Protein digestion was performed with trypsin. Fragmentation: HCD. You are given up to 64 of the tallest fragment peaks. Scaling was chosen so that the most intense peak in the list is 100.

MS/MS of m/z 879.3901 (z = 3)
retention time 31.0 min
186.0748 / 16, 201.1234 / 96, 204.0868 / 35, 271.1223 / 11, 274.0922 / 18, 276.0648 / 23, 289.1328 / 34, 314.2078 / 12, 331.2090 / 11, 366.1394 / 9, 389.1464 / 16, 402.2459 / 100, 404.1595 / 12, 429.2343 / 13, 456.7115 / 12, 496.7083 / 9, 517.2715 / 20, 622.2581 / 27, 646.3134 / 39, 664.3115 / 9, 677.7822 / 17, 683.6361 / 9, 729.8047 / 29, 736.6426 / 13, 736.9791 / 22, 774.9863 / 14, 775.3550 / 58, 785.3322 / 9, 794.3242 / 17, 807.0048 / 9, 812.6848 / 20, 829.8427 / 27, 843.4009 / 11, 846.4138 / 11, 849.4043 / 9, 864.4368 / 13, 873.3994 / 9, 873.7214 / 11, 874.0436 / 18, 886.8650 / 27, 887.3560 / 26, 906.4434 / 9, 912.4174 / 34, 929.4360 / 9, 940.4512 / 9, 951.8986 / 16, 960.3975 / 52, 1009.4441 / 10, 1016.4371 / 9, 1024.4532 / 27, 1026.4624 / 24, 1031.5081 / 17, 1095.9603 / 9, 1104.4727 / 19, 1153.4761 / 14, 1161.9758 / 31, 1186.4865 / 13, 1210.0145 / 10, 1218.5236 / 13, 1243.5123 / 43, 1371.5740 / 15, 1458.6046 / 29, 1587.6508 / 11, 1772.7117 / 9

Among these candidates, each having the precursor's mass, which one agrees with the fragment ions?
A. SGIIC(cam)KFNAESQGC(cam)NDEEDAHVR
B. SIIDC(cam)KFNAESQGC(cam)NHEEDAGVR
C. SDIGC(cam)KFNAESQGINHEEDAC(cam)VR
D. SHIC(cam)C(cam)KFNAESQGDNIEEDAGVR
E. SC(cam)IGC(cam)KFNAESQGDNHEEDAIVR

Final answer: B, SIIDC(cam)KFNAESQGC(cam)NHEEDAGVR. b and y ions that find a matching peak: 0 for A, 29 for B, 0 for C, 6 for D and 0 for E.

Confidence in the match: near certain
Matched peaks: 331.2090: y3 | 402.2459: y4 | 517.2715: y5 | 646.3134: y6 | 775.3550: y7 | 912.4174: y8 | 456.7115: y8^2 | 1026.4624: y9 | 1186.4865: y10 | 1243.5123: y11 | 622.2581: y11^2 | 1371.5740: y12 | 1458.6046: y13 | 729.8047: y13^2 | 1587.6508: y14 | 794.3242: y14^2 | 829.8427: y15^2 | 1772.7117: y16 | 886.8650: y16^2 | 960.3975: y17^2 | 1024.4532: y18^2 | 1104.4727: y19^2 | 1161.9758: y20^2 | 774.9863: y20^3 | 1218.5236: y21^2 | 812.6848: y21^3 | 201.1234: b2 | 314.2078: b3 | 429.2343: b4 | 864.4368: b7 | 1153.4761: b20^2 | 1009.4441: y9-NH3 | 677.7822: y12-NH3^2 | 785.3322: y14-H2O^2 | 951.8986: y17-NH3^2 | 1095.9603: y19-NH3^2 | 1210.0145: y21-NH3^2 | 846.4138: b7-H2O | 1031.5081: b9-H2O | 873.7214: parent-NH3^3 | 276.0648: int(DC(cam)) | 289.1328: int(C(cam)K) | 389.1464: int(IDC(cam)) | 404.1595: int(DC(cam)K)